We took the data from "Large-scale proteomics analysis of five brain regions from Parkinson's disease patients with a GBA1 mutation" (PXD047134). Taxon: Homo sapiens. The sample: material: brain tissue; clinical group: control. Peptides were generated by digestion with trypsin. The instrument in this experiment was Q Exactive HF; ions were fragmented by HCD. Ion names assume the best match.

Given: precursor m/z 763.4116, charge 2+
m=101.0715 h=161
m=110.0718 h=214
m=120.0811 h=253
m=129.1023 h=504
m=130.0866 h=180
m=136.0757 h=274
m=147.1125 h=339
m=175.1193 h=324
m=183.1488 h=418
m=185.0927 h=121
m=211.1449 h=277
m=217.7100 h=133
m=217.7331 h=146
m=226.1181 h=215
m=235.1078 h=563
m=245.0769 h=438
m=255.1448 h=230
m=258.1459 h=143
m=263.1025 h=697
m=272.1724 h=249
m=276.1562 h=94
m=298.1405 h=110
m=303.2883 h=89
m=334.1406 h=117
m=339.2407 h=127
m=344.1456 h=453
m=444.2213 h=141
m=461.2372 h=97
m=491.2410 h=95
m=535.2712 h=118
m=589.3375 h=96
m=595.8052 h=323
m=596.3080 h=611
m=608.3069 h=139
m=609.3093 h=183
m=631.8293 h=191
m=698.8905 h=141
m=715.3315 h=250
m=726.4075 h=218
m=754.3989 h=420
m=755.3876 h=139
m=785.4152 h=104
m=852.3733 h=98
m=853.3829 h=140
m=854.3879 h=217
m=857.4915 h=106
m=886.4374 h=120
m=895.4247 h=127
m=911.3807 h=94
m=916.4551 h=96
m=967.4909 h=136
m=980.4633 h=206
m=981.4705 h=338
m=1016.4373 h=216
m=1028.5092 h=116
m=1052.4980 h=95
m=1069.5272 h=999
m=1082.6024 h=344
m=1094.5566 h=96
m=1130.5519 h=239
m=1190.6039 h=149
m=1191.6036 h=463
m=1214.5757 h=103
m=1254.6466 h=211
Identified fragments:
175.1193 y(1)+ +R
272.1724 y(2)+ +P
857.4915 y(7)+
1082.6024 y(9)+ +PQ
698.8905 y(12)++ +SAR
444.2213 b(4)+
895.4247 b(8)+
1254.6466 b(11)+ +FVL
255.1448 y(2)-NH3+
754.3989 prec-H2O++
101.0715 imm Q
120.0811 imm F
Best hit: ESARPQPEFVLPR
Match confidence: very high, 99%
Alternatives: n/a
PTMs: none; Formula: C68H108N20O20; Explained intensity: 18%; Backbone bonds with an ion: 6 of 12; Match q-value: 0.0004; Protein: Caytaxin (ATCAY, Q86WG3); Location: 333-345; Order not fixed by the main ion series: S2-R4, P5-Q6, P7-E8, F9-L11